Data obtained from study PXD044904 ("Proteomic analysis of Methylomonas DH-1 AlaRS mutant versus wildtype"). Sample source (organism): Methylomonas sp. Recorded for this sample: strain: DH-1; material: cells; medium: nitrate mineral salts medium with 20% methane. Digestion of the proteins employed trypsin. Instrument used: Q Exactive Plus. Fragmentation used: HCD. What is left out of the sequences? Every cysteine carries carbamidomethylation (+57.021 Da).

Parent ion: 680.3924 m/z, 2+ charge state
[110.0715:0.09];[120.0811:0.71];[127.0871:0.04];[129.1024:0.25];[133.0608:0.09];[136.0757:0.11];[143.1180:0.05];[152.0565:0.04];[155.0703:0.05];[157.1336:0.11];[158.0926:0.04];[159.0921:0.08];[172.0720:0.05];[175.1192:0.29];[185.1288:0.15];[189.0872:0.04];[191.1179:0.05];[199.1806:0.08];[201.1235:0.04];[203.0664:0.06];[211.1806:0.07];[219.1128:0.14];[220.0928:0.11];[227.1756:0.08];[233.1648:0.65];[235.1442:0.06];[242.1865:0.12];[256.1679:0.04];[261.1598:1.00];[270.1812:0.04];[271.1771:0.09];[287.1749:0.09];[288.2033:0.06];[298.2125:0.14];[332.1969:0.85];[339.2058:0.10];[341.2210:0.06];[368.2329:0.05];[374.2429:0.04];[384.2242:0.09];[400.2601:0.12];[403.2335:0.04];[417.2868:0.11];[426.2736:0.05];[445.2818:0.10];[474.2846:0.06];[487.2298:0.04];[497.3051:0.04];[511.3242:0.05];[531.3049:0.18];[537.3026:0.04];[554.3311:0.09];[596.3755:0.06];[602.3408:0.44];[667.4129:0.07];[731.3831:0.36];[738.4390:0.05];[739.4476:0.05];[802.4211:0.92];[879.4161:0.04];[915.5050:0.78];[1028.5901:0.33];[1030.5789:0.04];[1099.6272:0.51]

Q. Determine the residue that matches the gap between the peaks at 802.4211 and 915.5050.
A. Gap 113.0839: leucine or isoleucine (L/I), residue mass 113.0841.

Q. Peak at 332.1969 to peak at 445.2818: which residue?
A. The gap is 113.0849, which matches leucine or isoleucine (L/I), residue mass 113.0841.

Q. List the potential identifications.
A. LFALLAEAGWLR [very high]

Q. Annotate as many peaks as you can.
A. 261.1598 [b2], 802.4211 [y7], 332.1969 [b3], 915.5050 [y8], 120.0811 [immonium F], 233.1648 [a2], 1099.6272 [y10], 602.3408 [y5], 731.3831 [y6], 1028.5901 [y9], 175.1192 [y1], 531.3049 [y4], 185.1288 [int AL], 219.1128 [int FA], 298.2125 [int ALL], 417.2868 [a4], 157.1336 [int AL-28], 445.2818 [b4], 271.1771 [y2-17], 159.0921 [immonium W], 227.1756 [int LL], 199.1806 [int LL-28], 474.2846 [y3], 288.2033 [y2], 191.1179 [int FA-28], 158.0926 [y1-17]

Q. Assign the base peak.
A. The ion observed at m/z 261.1598 is b2. It represents the first 2 residues (LF), charge 1+.